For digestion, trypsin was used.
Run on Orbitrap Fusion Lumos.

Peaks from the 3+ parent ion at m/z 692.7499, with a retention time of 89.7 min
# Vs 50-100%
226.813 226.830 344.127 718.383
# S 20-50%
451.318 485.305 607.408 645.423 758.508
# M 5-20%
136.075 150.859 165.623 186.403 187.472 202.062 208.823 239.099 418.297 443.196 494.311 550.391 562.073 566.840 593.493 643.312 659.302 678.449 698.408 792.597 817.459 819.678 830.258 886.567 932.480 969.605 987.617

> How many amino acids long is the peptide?
13 amino acid residues.

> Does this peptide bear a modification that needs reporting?
Yes, list a TMTpro tag on the N-terminus and a TMTpro tag on K13.

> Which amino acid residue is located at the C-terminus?
Lysine, written K.

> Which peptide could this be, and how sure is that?
[+304.2071]-LLNLQTYFTAGVK[+304.2071] (99%)

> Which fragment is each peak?
b3 (645.423), y3 (607.408), y1 (451.318), b4 (758.508), b6-18 (969.605), b5 (886.567), immonium Y (136.075), y2 (550.391), y4 (678.449), b1 (418.297), b6 (987.617)

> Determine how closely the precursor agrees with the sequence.
The theoretical value, m/z 692.7498, yields a relative error of +0.1 ppm.

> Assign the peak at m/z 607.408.
Ion y3 is the peak at m/z 607.408: the last 3 residues (GVK), charge 1+.